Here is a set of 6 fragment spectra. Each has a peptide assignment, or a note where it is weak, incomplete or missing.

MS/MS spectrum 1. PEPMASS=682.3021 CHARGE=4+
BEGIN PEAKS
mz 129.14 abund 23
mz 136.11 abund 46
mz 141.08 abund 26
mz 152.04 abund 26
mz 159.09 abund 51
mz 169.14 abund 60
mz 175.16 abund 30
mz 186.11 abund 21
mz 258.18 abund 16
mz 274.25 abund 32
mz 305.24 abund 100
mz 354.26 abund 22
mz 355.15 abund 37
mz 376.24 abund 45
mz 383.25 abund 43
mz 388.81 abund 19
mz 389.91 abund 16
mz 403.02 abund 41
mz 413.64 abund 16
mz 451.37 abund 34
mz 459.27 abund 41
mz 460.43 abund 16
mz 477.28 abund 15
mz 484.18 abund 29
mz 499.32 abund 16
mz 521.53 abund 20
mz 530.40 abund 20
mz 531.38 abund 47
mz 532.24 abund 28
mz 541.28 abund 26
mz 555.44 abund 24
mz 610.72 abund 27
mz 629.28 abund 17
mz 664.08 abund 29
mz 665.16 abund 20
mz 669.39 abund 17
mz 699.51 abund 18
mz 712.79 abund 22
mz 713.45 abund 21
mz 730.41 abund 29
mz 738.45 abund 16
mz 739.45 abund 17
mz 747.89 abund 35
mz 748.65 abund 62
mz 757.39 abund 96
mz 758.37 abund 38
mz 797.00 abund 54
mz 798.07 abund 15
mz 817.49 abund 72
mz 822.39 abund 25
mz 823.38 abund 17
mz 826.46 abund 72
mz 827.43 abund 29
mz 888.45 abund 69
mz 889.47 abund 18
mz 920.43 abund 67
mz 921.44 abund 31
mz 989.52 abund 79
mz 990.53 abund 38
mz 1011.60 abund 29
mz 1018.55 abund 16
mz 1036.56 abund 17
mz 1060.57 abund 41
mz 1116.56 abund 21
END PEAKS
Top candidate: ETS(ph)PTRGEPVPAWEGKS(ph)PEQEVR
Probability: 70%
Lower-ranked matches: ET(ph)SPTRGEPVPAWEGKS(ph)PEQEVR (prob. 20%); ETSPT(ph)RGEPVPAWEGKS(ph)PEQEVR (prob. 10%)
Species: Mus musculus
Ions assigned (first sequence):
* 159.09 = W immonium
* 175.16 = y(1)
* 274.25 = y(2)
* 403.02 = y(3)
* 531.38 = y(4)
* 555.44 = y(9)(2+)
* 664.08 = y(11)-H3PO4(2+)
* 699.51 = y(12)-H3PO4(2+)
* 712.79 = y(11)(2+)
* 739.45 = y(6)-H2O or y(12)-H2O(2+)
* 748.65 = y(12)(2+)
* 757.39 = y(6)
* 758.37 = y(6)+i
* 797.00 = y(13)(2+)
* 826.46 = y(7)-H3PO4
* 827.43 = y(7)-H3PO4+i
* 1011.60 = y(9)-H3PO4
* 1036.56 = b(10)-H3PO4
* 1116.56 = y(19)(2+) or b(10)-H2O

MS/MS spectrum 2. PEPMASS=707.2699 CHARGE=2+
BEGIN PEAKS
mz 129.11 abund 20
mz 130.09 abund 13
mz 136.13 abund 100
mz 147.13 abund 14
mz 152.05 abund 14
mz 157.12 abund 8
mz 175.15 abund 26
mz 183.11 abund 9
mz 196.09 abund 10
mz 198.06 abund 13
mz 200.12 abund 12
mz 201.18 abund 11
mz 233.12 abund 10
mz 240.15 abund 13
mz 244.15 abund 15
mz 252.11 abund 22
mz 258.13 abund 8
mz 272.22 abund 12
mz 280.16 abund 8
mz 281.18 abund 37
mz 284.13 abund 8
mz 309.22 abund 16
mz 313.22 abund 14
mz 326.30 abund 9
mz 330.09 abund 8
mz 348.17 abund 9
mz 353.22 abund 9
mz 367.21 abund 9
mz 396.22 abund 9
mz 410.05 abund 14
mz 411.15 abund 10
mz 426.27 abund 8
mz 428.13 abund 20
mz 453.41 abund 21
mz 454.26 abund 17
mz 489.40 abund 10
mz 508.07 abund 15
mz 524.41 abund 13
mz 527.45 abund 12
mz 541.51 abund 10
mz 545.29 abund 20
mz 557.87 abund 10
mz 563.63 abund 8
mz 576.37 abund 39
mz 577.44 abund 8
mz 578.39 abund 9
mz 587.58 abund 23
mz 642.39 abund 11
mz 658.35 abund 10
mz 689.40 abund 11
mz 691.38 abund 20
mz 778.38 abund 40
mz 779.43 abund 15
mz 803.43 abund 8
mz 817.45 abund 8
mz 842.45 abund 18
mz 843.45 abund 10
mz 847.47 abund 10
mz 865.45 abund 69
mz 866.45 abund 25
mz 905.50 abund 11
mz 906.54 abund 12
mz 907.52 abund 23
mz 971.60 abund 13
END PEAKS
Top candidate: TS(ph)S(ph)LSSDSSNLR
Probability: 35%
Lower-ranked matches: T(ph)SS(ph)LSSDSSNLR (prob. 25%); T(ph)S(ph)SLSSDSSNLR (prob. 20%); TS(ph)SLS(ph)SDSSNLR (prob. 10%)
Species: Mus musculus
Ions assigned (first sequence):
* 157.12 = y(1)-H2O
* 175.15 = y(1)
* 489.40 = y(4)
* 576.37 = y(5)
* 577.44 = y(5)+i
* 658.35 = parent-H3PO4(2+)
* 691.38 = y(6)
* 778.38 = y(7)
* 779.43 = y(7)+i
* 847.47 = y(8)-H2O
* 865.45 = y(8)
* 866.45 = y(8)+i

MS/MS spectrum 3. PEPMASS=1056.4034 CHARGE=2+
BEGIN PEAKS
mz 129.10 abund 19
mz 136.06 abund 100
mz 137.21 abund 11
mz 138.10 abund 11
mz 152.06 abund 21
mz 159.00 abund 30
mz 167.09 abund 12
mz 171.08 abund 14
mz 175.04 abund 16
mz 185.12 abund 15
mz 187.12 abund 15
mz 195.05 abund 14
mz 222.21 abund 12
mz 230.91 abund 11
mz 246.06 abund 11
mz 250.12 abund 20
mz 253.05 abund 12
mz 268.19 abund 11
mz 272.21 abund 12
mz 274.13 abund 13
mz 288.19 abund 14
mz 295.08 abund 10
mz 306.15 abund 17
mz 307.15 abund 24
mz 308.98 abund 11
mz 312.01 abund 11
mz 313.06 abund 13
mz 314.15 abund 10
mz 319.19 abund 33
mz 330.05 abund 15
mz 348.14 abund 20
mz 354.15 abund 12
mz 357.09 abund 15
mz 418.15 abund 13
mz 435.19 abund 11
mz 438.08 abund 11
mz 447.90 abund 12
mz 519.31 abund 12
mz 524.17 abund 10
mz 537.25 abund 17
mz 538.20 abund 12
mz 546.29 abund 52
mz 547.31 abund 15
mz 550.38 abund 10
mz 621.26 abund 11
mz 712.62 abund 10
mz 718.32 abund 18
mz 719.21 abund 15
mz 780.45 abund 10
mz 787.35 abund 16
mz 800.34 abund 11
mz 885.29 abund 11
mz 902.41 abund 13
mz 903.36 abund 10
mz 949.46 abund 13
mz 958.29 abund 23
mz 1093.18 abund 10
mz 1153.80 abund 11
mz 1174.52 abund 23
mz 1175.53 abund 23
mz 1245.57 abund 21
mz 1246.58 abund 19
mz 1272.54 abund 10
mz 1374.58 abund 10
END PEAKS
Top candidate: no reliable match

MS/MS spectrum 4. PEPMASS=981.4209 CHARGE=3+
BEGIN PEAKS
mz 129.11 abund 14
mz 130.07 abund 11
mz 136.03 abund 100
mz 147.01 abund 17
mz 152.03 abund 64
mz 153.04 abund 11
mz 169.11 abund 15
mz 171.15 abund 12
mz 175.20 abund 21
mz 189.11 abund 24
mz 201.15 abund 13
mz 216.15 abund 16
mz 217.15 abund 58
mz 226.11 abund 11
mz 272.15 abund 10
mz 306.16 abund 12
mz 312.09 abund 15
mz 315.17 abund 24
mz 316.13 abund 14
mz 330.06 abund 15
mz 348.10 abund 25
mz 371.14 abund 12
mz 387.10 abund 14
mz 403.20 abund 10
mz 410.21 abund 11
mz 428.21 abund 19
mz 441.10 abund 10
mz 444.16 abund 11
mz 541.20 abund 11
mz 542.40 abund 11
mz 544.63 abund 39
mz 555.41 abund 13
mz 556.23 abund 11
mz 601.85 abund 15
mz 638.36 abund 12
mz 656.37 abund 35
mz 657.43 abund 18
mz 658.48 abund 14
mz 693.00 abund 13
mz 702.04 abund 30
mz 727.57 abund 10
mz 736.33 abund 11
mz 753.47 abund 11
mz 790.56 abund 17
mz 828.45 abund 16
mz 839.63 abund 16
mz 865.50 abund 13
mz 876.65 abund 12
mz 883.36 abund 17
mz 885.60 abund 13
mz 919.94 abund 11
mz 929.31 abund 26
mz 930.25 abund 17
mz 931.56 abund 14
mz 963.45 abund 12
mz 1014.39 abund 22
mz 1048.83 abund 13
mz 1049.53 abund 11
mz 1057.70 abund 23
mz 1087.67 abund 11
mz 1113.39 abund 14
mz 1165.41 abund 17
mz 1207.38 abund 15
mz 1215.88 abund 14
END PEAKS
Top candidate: unassigned

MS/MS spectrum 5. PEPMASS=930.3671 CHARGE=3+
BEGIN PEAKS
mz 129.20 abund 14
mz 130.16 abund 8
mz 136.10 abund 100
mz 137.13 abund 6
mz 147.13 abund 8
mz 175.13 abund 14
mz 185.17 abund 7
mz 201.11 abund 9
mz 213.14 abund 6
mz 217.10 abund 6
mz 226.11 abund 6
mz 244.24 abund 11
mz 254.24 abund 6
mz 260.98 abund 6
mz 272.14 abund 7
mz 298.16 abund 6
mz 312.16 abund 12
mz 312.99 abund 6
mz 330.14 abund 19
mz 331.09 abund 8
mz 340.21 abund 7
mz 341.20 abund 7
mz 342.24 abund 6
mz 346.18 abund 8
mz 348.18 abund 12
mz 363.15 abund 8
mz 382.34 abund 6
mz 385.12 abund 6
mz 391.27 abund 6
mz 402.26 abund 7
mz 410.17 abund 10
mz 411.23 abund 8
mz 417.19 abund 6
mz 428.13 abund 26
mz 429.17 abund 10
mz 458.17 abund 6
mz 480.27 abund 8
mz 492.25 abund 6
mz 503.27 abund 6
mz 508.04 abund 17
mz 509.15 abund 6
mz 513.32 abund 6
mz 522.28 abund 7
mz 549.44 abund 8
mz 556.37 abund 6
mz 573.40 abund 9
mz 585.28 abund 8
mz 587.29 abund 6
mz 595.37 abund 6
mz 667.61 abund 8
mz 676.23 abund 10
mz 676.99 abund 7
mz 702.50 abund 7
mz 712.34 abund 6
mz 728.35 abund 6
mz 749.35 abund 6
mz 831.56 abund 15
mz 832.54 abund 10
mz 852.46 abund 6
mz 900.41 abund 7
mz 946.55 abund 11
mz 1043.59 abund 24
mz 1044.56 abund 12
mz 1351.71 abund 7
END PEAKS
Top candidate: not identified

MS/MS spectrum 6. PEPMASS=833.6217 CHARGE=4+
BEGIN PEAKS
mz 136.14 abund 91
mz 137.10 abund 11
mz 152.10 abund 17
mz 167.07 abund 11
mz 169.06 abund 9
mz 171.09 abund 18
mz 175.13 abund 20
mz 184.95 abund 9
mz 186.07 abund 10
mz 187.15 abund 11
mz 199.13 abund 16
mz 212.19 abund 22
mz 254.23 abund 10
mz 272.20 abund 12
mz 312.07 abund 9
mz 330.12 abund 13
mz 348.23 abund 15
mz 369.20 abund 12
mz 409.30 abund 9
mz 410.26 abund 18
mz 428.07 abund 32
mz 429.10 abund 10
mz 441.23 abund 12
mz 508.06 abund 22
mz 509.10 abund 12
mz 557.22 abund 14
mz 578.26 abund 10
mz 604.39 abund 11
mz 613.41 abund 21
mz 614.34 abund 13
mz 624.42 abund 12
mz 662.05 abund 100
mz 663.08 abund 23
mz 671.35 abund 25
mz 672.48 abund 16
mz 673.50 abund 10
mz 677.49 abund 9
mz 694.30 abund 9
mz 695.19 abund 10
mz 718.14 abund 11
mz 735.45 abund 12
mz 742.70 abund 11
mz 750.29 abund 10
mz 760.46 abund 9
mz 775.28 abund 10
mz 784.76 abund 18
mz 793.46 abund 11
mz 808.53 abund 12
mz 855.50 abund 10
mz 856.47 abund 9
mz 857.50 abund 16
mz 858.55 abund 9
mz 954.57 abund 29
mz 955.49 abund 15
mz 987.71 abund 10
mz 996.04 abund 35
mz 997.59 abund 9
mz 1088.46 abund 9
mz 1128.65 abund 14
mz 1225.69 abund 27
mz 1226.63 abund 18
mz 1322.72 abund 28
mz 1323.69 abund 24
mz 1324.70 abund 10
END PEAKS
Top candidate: GT(ph)PVHT(ph)PKES(ph)PAGTPNPTPPSSPSVGGVPWR
Probability: 30%
Lower-ranked matches: GT(ph)PVHTPKES(ph)PAGT(ph)PNPTPPSSPSVGGVPWR (prob. 15%); GTPVHT(ph)PKES(ph)PAGT(ph)PNPTPPSSPSVGGVPWR (prob. 10%); GT(ph)PVHTPKES(ph)PAGTPNPT(ph)PPSSPSVGGVPWR (prob. 5%)
Ions assigned (first sequence):
* 175.13 = y(1)
* 557.22 = y(4)
* 613.41 = y(12)(2+)
* 614.34 = y(5)
* 662.05 = y(13)(2+)
* 671.35 = y(6)
* 750.29 = b(13)(2+)
* 857.50 = y(8)
* 858.55 = y(8)+i
* 954.57 = y(9)
* 955.49 = y(9)+i
* 1128.65 = y(11)
* 1225.69 = y(12)
* 1226.63 = y(12)+i
* 1322.72 = y(13)
* 1323.69 = y(13)+i

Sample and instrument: Organism of origin: Mus musculus. Mass spectrometer used: Orbitrap Fusion Lumos. MS2 resolution: low (0.5 m/z tolerance).